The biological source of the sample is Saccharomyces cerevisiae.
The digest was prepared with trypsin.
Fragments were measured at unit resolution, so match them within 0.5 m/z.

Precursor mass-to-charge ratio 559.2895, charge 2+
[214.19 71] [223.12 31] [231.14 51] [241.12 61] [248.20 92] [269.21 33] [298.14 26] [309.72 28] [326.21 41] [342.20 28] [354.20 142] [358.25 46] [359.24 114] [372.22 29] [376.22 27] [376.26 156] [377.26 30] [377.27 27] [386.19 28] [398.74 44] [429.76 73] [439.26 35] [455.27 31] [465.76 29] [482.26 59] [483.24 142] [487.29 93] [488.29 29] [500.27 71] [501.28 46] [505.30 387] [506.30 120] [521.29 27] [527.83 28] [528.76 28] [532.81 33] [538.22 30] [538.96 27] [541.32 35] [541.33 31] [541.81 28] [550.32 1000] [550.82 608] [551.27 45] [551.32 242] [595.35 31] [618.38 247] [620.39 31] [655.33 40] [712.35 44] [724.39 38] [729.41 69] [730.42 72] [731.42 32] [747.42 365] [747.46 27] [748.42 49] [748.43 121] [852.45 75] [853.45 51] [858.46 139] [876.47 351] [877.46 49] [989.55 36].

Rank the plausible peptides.
QLEELEQTK, 99%

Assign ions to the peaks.
a_2 = 214.19 | y_2-NH3 = 231.14 | y_2 = 248.20 | y_5^2 = 309.72 | b_3-NH3 = 354.20 | y_3-H2O = 358.25 | y_3-NH3 = 359.24 | y_3 = 376.26 | y_3 M+1 = 377.26 | b_4-H2O = 482.26 | b_4-NH3 = 483.24 | y_4-H2O = 487.29 | b_4 = 500.27 | y_4 = 505.30 | y_4 M+1 = 506.30 | prec-H2O^2 = 550.32 | b_5-H2O = 595.35 | y_5 = 618.38 | b_6-H2O = 724.39 | y_6-H2O = 729.41 | y_6-NH3 = 730.42 | y_6-NH3 M+1 = 731.42 | y_6 = 747.42 | b_7-H2O = 852.45 | y_7-H2O = 858.46 | y_7 = 876.47 | y_7 M+1 = 877.46 | y_8 = 989.55

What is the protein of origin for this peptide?
Myosin-2 (MYO2, P19524), residues 1045 to 1053.

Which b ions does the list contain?
b4.